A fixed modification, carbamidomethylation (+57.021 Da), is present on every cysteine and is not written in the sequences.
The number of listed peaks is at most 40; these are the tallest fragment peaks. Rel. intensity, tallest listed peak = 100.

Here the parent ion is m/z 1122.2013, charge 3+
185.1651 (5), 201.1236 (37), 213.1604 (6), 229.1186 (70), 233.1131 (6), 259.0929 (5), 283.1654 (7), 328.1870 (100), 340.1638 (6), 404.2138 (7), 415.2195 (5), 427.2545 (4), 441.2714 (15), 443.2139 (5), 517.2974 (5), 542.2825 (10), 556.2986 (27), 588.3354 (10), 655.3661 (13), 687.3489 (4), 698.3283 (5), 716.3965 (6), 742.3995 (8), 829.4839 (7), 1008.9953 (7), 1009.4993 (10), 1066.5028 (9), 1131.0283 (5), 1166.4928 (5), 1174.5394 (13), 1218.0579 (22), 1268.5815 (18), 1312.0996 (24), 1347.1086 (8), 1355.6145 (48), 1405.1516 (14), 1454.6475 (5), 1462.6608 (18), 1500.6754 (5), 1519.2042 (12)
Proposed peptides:
1. DIVLDVSSTSSEDSDEENEELNKLQALQEK - very strong
PTMs: none
Chemical formula: C138H226N36O61
Precursor mass error: +3.9 ppm
Share of listed intensity explained: 87%
Cleavages seen: 16 of 29
From protein: Protein SREK1IP1 (SREK1IP1, Q8N9Q2)
Location: 39-68
Protein's organism: Homo sapiens
What each peak is:
internal IV-CO	185.17
a2+	201.12
internal IV	213.16
b2+	229.12
internal EE	259.09
b3+	328.19
y3+	404.21
internal LDVS	415.22
internal VLDV	427.25
b4+	441.27
y4+	517.30
b5+	556.30
y5+	588.34
b6+	655.37
y6+	716.40
b7+	742.40
y7+	829.48
y17++	1009.00
y17++ M+1	1009.50
y18++	1066.50
y19++	1131.03
y20++	1174.54
y21++	1218.06
y23++	1312.10
y24-NH3++	1347.11
y24++	1355.61
y25++	1405.15
y26++	1462.66
y27++	1519.20

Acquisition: Origin (species): Homo sapiens. Experimental condition: strain: K562; material: cytoplasmic fraction; extract: total protein; method: nanoLC-MS/MS Q Exactive Plus, data-dependent. Proteins were cut into peptides with trypsin. Fragmentation used: HCD.